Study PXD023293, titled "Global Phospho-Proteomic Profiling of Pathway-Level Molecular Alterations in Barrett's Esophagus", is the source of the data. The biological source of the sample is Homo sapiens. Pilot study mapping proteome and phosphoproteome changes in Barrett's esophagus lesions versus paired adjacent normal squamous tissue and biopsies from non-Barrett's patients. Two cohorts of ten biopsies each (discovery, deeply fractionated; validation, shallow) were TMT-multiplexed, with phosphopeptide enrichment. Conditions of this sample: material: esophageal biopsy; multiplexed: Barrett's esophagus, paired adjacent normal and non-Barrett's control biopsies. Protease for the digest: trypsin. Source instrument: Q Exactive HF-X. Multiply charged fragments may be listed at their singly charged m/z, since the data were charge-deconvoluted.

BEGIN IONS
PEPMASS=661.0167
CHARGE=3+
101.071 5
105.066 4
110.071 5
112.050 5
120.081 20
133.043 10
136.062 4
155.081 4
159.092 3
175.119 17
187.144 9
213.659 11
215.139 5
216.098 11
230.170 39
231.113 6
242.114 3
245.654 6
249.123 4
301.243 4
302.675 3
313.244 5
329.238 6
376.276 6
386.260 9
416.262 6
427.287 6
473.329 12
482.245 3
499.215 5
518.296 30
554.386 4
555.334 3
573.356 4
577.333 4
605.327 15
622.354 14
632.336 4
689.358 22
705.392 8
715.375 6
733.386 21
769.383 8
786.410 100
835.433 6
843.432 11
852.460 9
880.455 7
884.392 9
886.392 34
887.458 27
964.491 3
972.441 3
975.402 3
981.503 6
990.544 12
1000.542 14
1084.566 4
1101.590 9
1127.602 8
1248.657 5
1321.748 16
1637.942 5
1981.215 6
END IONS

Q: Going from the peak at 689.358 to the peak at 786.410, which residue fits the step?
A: The gap amounts to 97.052; the matching residue is proline (P) at residue mass 97.053.

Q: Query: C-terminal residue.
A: Residue: arginine (R).

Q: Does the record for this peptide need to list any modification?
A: Yes, list carbamidomethylation on C1 and a TMT 6/10/11-plex tag on K2.

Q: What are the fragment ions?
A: y1 +R 175.12, y3 +QI 416.26, y5 +SE 632.34, y6 +G 689.36, y7 +P 786.41, y8 +T 887.46, y9 +I 1000.54, y10 +T 1101.59, y11 +F 1248.66, b2 +C(cam)K(tmt) 518.30, b3 +S 605.33, b4 +Q 733.39, b5 +F 880.46, b6 +T 981.50, y7-NH3 769.38, y10-NH3 1084.57, b4-H2O 715.38, b6-H2O²⁺ 482.25, a1 133.04, a3 577.33, a4 705.39, a5 852.46, int. PG 155.08, int. TI-CO 187.14, int. TI 215.14, int. SQ 216.10, int. FT-H2O 231.11, int. PGS 242.11, int. FT 249.12, int. PGSEQ 499.22, int. K(tmt)SQ 573.36, immonium Q 101.07, immonium F 120.08, cleaved tag 230.17

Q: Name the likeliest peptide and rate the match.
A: C(cam)K(tmt)SQFTITPGSEQIR (very high, 99%)

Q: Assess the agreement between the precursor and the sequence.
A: From the calculated m/z, 661.0173, an error of -0.9 ppm follows.

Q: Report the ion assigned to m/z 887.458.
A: The peak at m/z 887.458 is the ion y8, which here means the last 8 residues (TPGSEQIR), charge 1+.